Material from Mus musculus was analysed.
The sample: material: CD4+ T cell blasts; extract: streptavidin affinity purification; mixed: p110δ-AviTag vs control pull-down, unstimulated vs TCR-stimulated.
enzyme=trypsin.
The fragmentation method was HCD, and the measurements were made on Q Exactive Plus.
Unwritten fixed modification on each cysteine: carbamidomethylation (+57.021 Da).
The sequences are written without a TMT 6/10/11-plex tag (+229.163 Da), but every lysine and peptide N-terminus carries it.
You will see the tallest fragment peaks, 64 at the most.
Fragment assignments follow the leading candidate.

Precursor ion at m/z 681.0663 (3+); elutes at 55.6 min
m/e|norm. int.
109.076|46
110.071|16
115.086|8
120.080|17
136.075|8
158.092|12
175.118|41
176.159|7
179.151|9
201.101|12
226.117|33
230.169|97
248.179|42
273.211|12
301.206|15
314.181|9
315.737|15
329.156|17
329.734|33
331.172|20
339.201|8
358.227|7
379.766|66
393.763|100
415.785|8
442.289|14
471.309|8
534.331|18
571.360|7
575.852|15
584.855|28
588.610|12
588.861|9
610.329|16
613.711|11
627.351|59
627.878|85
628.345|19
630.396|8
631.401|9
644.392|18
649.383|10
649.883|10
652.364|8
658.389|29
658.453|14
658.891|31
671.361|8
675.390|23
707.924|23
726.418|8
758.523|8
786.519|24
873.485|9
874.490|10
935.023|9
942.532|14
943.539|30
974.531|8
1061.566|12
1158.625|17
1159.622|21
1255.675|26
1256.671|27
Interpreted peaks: 175.12 is y1 +R | 627.35 is y5 | 314.18 is y5 2+ | 726.42 is y6 +V | 873.49 is y7 +F | 974.53 is y8 +T | 1061.57 is y9 +S | 1158.63 is y10 +P | 1255.68 is y11 +P | 628.35 is y11 2+ | 301.21 is b1 +A | 329.73 is b2 2+ +K | 786.52 is b3 +Q | 393.76 is b3 2+ | 442.29 is b4 2+ +P | 534.33 is b6 2+ +PS | 584.86 is b7 2+ +T | 658.39 is b8 2+ +F | 707.92 is b9 2+ +V | 158.09 is y1-NH3 | 610.33 is y5-NH3 | 575.85 is b7-H2O 2+ | 649.38 is b8-H2O 2+ | 649.88 is b8-NH3 2+ | 273.21 is a1 | 758.52 is a3 | 675.39 is parent-NH3 3+ | 226.12 is internal QP | 339.20 is internal PQI | 120.08 is imm. F | 230.17 is intact tag | 658.89 is b8 2+ isotope | 1159.62 is y10 isotope | 1256.67 is y11 isotope
Proposed peptide: AKQPPSTFVPQINR (0.99)
Modified residues: only the fixed ones; Precursor mass error: -5.6 ppm; Share of listed intensity explained: 61%; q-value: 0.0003; Protein: Lysine-specific demethylase 3B (Kdm3b, Q6ZPY7); Position in protein: 340-353; Taxon: Mus musculus